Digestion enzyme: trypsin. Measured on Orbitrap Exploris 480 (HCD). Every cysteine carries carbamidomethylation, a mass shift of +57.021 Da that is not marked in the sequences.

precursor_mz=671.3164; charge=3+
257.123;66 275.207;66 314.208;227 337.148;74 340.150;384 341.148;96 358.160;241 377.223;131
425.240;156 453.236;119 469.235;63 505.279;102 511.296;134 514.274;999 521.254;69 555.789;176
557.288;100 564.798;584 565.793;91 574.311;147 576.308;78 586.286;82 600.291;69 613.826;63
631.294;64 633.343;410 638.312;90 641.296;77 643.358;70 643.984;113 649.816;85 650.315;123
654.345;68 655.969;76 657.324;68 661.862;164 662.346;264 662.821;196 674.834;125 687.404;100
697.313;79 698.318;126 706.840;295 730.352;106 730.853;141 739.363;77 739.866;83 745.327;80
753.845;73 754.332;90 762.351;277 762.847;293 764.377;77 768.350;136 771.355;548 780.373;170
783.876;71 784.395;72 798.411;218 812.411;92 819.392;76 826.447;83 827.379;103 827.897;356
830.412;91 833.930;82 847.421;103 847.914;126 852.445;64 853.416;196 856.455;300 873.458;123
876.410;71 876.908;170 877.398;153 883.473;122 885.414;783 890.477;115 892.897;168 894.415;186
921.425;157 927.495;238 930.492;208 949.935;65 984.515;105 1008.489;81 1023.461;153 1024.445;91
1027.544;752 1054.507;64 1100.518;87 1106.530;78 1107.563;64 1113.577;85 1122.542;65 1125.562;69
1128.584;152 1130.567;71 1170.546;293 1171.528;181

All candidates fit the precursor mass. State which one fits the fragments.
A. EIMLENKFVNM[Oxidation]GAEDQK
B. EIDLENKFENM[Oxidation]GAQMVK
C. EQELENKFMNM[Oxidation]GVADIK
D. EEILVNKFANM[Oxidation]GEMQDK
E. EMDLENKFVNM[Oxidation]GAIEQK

Answer: B (EIDLENKFENM[Oxidation]GAQMVK).

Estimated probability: 90%
Explained peaks: y3 (377.223); y4 (505.279); y5 (576.308); y6 (633.343); y7 (780.373); y8 (894.415); y9 (1023.461); y10 (1170.546); y11++ (649.816); y12++ (706.840); y13++ (771.355); y14++ (827.897); y15++ (885.414); b3 (358.160); b5 (600.291); b13++ (754.332); y8-NH3 (877.398); y10-CH4SO (1106.530); y11-NH3++ (641.296); y12-CH4SO++ (674.834); y12-NH3++ (698.318); y13-CH4SO++ (739.363); y13-H2O++ (762.351); y13-NH3++ (762.847); y14-NH3++ (819.392); y15-CH4SO++ (853.416); y15-H2O++ (876.410); y15-NH3++ (876.908); b3-H2O (340.150); b4-H2O (453.236); b6-NH3 (697.313); b9-H2O (1100.518); b13-H2O++ (745.327); internal GAQ (257.123); y11++ iso1 (650.315); y13-CH4SO++ iso1 (739.866)